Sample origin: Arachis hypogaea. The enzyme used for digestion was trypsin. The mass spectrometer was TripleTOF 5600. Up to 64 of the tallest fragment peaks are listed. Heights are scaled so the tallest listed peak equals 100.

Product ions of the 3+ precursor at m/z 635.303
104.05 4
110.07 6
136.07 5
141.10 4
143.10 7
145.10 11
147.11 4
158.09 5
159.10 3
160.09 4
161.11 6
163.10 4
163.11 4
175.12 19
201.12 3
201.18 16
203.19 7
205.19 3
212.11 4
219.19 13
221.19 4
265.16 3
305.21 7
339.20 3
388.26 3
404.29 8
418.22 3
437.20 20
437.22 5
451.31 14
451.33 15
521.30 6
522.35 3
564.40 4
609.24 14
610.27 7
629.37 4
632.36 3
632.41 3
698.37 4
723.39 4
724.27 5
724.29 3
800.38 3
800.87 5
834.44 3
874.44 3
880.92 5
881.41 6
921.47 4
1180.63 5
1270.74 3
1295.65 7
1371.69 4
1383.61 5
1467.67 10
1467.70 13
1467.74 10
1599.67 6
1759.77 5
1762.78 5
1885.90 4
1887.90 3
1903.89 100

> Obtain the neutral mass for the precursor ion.
It comes to 1902.887 Da, via (m/z − 1.00728) × 3.

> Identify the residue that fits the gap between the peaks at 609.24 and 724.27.
Gap: 115.03 | Match: aspartate (D) | Residue mass: 115.03

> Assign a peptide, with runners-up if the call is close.
1) (itraq8)-TDRFNLEDGDMMR	near certain

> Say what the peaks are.
175.12 = y1 | 437.20 = y3 | 609.24 = y5 | 724.27 = y6 | 1383.61 = y11 | 339.20 = b3++ | 1180.63 = b7 | 1295.65 = b8 | 1467.70 = b10 | 158.09 = y1-NH3 | 921.47 = b5-NH3 | 1903.89 = precursor | 418.22 = internal RFN | 104.05 = Imm-M

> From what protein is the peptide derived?
Cupin type-1 domain-containing protein (Ahy_A06g026466, A0A445CKJ3), residues 162 to 174; number of other genes with the same peptide: 3.

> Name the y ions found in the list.
y1, y3, y5, y6 and y11.

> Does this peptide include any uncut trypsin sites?
The chain stayed uncut after R3, which makes 1.

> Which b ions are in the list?
b3, b7, b8 and b10.